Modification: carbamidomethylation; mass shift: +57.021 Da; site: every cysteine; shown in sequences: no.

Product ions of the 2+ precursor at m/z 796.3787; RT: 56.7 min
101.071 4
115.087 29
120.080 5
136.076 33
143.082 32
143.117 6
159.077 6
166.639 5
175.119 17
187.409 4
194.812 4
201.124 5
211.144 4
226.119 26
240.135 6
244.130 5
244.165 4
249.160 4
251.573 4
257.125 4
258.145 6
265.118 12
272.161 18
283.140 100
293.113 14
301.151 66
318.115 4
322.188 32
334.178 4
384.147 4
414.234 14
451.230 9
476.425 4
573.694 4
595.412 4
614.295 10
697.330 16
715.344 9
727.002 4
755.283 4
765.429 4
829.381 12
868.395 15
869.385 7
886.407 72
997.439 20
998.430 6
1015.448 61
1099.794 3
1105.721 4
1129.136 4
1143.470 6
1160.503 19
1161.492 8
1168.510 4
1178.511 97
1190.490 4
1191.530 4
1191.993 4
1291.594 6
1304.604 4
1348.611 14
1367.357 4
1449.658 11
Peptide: [Carbamyl]-VTGLYEGNTYEFR
Est. probability: 99%
Modifications: carbamylation on the N-terminus | Mass error: +7.2 ppm | Intensity explained: 86% | Species: Homo sapiens | Order not fixed by the main ion series: none
Peak annotations:
101.071 4 ?
115.087 29 a1+
120.080 5 F immonium
136.076 33 Y immonium
143.082 32 b1+
143.117 6 ?
159.077 6 internal-TG
166.639 5 ?
175.119 17 y1+
187.409 4 ?
194.812 4 ?
201.124 5 ?
211.144 4 ?
226.119 26 b2-H2O+
240.135 6 ?
244.130 5 b2+
244.165 4 ?
249.160 4 ?
251.573 4 ?
257.125 4 ?
258.145 6 ?
265.118 12 internal-TY
272.161 18 internal-TGL
283.140 100 b3-H2O+
293.113 14 internal-YE
301.151 66 b3+
318.115 4 ?
322.188 32 y2+
334.178 4 internal-GLY
384.147 4 ?
414.234 14 b4+
451.230 9 y3+
476.425 4 ?
573.694 4 ?
595.412 4 ?
614.295 10 y4+
697.330 16 y5-H2O+
715.344 9 y5+
727.002 4 ?
755.283 4 ?
765.429 4 ?
829.381 12 y6+
868.395 15 y7-H2O+
869.385 7 y7-NH3+
886.407 72 y7+
997.439 20 y8-H2O+
998.430 6 y8-NH3+
1015.448 61 y8+
1099.794 3 ?
1105.721 4 ?
1129.136 4 ?
1143.470 6 ?
1160.503 19 y9-H2O+
1161.492 8 y9-NH3+
1168.510 4 ?
1178.511 97 y9+
1190.490 4 ?
1191.530 4 ?
1191.993 4 ?
1291.594 6 y10+
1304.604 4 ?
1348.611 14 y11+
1367.357 4 ?
1449.658 11 y12+

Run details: The biological material was derived from Homo sapiens. The protein sample was treated with trypsin for digestion. Fragmentation = HCD.